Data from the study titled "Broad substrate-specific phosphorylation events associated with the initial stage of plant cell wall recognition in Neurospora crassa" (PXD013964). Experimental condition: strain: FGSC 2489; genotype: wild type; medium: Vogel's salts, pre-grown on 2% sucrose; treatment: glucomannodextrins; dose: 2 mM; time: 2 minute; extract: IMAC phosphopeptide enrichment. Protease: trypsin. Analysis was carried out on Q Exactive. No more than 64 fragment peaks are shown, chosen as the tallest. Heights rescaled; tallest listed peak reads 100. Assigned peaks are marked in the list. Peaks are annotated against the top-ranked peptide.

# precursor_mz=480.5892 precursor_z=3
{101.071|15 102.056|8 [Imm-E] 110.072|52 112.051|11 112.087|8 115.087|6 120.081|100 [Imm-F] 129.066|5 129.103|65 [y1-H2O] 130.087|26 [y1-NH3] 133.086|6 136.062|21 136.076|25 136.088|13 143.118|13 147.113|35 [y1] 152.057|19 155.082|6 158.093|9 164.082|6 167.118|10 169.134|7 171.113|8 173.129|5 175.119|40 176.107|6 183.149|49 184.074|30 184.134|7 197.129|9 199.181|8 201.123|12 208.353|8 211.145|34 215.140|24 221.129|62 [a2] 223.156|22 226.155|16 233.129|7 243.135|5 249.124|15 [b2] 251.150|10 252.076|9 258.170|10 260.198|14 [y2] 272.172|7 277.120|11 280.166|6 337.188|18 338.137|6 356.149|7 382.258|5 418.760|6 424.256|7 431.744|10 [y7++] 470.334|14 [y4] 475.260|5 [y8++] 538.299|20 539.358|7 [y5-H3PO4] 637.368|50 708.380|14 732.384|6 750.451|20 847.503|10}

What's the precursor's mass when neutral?
A neutral mass of 1438.746 Da follows from (m/z − 1.00728) × 3.

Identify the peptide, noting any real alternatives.
  TFEISPKS[+79.9663]PIIK: 0.90
  TFEIS[+79.9663]PKSPIIK: 0.10

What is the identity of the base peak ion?
m/z 120.081, ion Imm-F, the immonium ion of phenylalanine.